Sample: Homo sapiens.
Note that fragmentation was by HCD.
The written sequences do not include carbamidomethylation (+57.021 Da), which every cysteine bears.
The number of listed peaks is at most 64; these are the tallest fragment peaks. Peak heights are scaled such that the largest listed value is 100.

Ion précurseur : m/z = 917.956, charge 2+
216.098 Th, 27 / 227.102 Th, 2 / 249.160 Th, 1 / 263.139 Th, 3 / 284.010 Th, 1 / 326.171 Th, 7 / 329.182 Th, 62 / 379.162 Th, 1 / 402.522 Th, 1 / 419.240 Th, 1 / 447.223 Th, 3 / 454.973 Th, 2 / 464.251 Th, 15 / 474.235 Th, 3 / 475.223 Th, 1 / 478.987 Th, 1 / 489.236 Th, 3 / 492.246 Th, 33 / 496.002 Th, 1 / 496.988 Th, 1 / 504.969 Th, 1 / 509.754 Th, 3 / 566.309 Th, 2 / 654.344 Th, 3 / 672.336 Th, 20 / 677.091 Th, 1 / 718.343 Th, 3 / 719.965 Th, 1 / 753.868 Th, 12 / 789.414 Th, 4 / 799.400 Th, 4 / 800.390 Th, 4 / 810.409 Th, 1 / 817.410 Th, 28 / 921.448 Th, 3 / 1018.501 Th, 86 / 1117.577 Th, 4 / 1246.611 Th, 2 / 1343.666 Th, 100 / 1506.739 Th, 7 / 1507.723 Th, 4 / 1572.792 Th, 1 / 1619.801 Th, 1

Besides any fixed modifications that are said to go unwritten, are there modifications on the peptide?
No reportable modification.

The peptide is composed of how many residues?
The peptide is 15 residues long.

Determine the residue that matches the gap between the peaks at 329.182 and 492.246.
The observed gap, 163.064, agrees with the residue mass of tyrosine (Y), 163.063.

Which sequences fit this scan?
SQLYPEVPPEEFRPF
ID confidence: secure
Next best: -

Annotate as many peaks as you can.
- 216.098: b2
- 227.102: internal PE
- 263.139: y2
- 326.171: internal PEV
- 329.182: b3
- 419.240: y3
- 464.251: a4
- 474.235: b4-H2O
- 475.223: b4-NH3
- 489.236: internal YPEV
- 492.246: b4
- 509.754: y8++
- 566.309: y4
- 672.336: y11++
- 718.343: b6
- 753.868: y12++
- 789.414: a7
- 799.400: b7-H2O
- 800.390: b7-NH3
- 810.409: y13++
- 817.410: b7
- 921.448: y7
- 1018.501: y8
- 1117.577: y9
- 1246.611: y10
- 1343.666: y11
- 1506.739: y12
- 1619.801: y13

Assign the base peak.
The signal at m/z 1343.666 corresponds to y11, namely the last 11 residues (PEVPPEEFRPF), charge 1+.

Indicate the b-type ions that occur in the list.
b2, b3, b4, b6 and b7.